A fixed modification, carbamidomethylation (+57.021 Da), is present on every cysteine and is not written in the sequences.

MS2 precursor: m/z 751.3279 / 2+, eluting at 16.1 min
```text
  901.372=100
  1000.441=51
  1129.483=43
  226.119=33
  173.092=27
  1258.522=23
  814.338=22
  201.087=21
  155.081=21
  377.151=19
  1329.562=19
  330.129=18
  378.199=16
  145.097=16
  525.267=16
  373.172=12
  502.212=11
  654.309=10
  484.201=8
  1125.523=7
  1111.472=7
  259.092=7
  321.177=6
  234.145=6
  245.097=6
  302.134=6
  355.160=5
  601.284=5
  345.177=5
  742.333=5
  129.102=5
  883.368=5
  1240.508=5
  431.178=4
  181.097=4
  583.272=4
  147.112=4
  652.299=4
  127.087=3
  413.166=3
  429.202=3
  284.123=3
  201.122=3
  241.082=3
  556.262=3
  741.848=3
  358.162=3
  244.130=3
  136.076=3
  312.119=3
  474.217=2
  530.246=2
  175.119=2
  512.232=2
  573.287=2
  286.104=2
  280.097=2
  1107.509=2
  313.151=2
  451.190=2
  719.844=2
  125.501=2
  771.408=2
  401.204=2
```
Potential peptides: {"ATAEEVSCEFGSSK": "high"}
Modifications: only the fixed ones
Calculated mass: 1500.6402 Da
Cleavages seen: 12 of 13
Precursor neutral mass: 1500.641 Da
Peptide ends: one end was not made by the enzyme
Order not shown by the fragments: A1-T2
Labelled peaks: y1 +K = 147.112, y2 +S = 234.145, y3 +S = 321.177, y4 +G = 378.199, y5 +F = 525.267, y6 +E = 654.309, y7 +C = 814.338, y8 +S = 901.372, y8++ = 451.190, y9 +V = 1000.441, y10 +E = 1129.483, y11 +E = 1258.522, y12 +A = 1329.562, b2 +AT = 173.092, b3 +A = 244.130, b4 +E = 373.172, b5 +E = 502.212, b6 +V = 601.284, y1-H2O = 129.102, y8-H2O = 883.368, y10-H2O = 1111.472, y11-H2O = 1240.508, b2-H2O = 155.081, b3-H2O = 226.119, b4-H2O = 355.160, b5-H2O = 484.201, b6-H2O = 583.272, a2 = 145.097, a4 = 345.177, a5 = 474.217, a6 = 573.287, AE internal = 201.087, EE-H2O internal = 241.082, EE internal = 259.092, TAE-H2O internal = 284.123, TAE internal = 302.134, AEE-H2O internal = 312.119, AEE internal = 330.129, EEV internal = 358.162, TAEE internal = 431.178

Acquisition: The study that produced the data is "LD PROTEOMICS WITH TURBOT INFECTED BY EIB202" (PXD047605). Species sampled: Scophthalmus maximus. The sample: material: liver lipid droplets; time: 48 hours post-injection; treatment: PBS injection (control). enzyme=trypsin. The instrument was Q Exactive HF, and the fragmentation method was HCD.